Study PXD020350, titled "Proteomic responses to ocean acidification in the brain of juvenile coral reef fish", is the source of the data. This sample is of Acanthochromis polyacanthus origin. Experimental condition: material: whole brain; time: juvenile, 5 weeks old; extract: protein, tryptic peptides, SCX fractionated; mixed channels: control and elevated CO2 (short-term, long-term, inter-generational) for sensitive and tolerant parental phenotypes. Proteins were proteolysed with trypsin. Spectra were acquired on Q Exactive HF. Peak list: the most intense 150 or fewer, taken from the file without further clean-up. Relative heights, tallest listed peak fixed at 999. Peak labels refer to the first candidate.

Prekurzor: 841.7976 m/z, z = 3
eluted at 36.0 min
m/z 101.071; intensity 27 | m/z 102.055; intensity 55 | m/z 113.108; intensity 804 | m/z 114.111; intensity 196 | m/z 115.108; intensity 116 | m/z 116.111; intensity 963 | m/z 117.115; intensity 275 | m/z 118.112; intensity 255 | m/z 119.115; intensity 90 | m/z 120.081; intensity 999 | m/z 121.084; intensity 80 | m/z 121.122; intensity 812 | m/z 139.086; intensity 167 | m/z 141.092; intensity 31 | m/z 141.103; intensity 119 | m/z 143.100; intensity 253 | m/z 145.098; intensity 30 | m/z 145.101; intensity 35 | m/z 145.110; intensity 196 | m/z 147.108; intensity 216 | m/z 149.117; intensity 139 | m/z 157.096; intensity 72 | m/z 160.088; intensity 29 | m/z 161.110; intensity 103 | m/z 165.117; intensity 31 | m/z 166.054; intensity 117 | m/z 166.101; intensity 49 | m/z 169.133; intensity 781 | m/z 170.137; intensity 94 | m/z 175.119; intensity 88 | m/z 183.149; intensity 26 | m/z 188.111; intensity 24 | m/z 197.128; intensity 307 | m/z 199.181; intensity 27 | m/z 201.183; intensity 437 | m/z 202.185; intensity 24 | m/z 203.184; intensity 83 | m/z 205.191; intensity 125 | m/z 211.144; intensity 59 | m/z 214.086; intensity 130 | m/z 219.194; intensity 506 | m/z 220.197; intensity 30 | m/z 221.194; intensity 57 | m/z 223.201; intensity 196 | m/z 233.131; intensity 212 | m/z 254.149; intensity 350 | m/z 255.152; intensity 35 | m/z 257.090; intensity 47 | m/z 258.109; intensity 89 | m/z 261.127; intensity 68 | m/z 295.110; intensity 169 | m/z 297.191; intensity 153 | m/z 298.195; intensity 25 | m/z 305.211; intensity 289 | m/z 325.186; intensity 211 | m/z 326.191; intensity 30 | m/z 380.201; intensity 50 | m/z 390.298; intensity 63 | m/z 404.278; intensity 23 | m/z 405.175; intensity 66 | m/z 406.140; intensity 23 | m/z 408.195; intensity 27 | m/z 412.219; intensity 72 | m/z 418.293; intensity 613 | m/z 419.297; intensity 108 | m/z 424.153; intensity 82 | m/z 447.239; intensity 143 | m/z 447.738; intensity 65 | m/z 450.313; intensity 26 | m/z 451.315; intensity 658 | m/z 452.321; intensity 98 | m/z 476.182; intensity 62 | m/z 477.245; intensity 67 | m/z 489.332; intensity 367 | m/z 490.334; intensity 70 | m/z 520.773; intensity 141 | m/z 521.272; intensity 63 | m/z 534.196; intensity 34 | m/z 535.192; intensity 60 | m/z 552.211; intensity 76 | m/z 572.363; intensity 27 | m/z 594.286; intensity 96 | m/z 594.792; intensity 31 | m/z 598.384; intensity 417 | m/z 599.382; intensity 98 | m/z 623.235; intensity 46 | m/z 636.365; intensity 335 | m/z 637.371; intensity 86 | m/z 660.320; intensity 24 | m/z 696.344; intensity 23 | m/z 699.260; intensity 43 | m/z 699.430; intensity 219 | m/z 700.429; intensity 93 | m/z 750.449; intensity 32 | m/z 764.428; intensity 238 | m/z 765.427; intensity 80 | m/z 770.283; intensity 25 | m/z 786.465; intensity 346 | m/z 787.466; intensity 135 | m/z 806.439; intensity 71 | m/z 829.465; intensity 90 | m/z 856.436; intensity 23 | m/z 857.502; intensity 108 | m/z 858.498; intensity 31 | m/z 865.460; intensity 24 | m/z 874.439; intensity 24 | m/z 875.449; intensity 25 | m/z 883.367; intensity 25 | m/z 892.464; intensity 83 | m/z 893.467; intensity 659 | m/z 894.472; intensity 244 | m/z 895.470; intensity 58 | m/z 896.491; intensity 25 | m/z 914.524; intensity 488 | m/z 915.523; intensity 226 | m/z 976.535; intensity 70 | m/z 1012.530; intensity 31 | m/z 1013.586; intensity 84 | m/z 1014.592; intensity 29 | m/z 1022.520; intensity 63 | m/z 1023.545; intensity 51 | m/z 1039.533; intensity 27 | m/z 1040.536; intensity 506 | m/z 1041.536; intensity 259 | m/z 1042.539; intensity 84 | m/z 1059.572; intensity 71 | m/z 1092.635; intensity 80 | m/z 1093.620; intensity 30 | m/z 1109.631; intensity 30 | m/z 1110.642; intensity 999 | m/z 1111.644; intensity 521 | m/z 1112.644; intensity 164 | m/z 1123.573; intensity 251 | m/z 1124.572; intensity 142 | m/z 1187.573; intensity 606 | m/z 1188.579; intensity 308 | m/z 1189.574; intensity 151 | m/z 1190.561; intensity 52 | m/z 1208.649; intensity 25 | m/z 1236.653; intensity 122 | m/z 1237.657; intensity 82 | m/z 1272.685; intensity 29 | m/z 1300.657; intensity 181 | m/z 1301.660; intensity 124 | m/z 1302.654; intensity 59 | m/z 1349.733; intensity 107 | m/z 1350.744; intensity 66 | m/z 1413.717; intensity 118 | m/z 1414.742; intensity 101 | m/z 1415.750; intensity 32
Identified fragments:
  451.315 y1+ +K(itraq8)
  598.384 y2+ +F
  699.430 y3+ +T
  786.465 y4+ +S
  857.502 y5+ +A
  914.524 y6+ +G
  1013.586 y7+ +V
  1110.642 y8+ +P
  418.293 b1+ +(itraq8)-L
  489.332 b2+ +A
  636.365 b3+ +M(ox)
  764.428 b4+ +Q
  893.467 b5+ +E
  1040.536 b6+ +F
  1187.573 b7+ +M(ox)
  1300.657 b8+ +I
  1092.635 y8-H2O+
  1093.620 y8-NH3+
  700.429 b4-CH4SO+
  829.465 b5-CH4SO+
  875.449 b5-H2O+
  976.535 b6-CH4SO+
  1022.520 b6-H2O+
  1123.573 b7-CH4SO+
  1236.653 b8-CH4SO+
  1349.733 b9-CH4SO+
  390.298 a1+
  157.096 int. VG
  169.133 int. PV-CO
  183.149 int. LP-CO
  197.128 int. PV
  211.144 int. LP
  233.131 int. M(ox)I-CO
  254.149 int. PVG
  258.109 int. QE
  261.127 int. M(ox)I
  295.110 int. FM(ox)
  325.186 int. PVGA
  405.175 int. QEF
  406.140 int. EFM(ox)-H2O
  408.195 int. FM(ox)I
  412.219 int. PVGAS
  424.153 int. EFM(ox)
  476.182 int. AM(ox)QE
  552.211 int. M(ox)QEF
  101.071 imm. Q
  102.055 imm. E
  305.211 cleaved tag
  113.108 tag reporter
  114.111 tag reporter
  115.108 tag reporter
  116.111 tag reporter
  117.115 tag reporter
  118.112 tag reporter
  119.115 tag reporter
  121.122 tag reporter
  170.137 int. PV-CO isotope
  255.152 int. PVG isotope
  326.191 int. PVGA isotope
  419.297 b1+ isotope
  452.321 y1+ isotope
  490.334 b2+ isotope
  599.382 y2+ isotope
  637.371 b3+ isotope
  765.427 b4+ isotope
  787.466 y4+ isotope
  858.498 y5+ isotope
  894.472 b5+ isotope
  895.470 b5+ 2nd isotope
  915.523 y6+ isotope
  1014.592 y7+ isotope
  1041.536 b6+ isotope
  1042.539 b6+ 2nd isotope
  1111.644 y8+ isotope
  1112.644 y8+ 2nd isotope
  1124.572 b7-CH4SO+ isotope
  1188.579 b7+ isotope
  1189.574 b7+ 2nd isotope
  1237.657 b8-CH4SO+ isotope
  1301.660 b8+ isotope
  1302.654 b8+ 2nd isotope
  1350.744 b9-CH4SO+ isotope
Leading candidate: (itraq8)-LAM(ox)QEFM(ox)ILPVGASTFK(itraq8)
Posterior probability: 99%
Mods: an iTRAQ 8-plex tag on the N-terminus, oxidation on M3, oxidation on M7 and an iTRAQ 8-plex tag on K17
Molecular formula: C101[13C]14H187N25[15N]2O31S2
Error: -1.1 ppm
Residues whose order the peaks leave open: none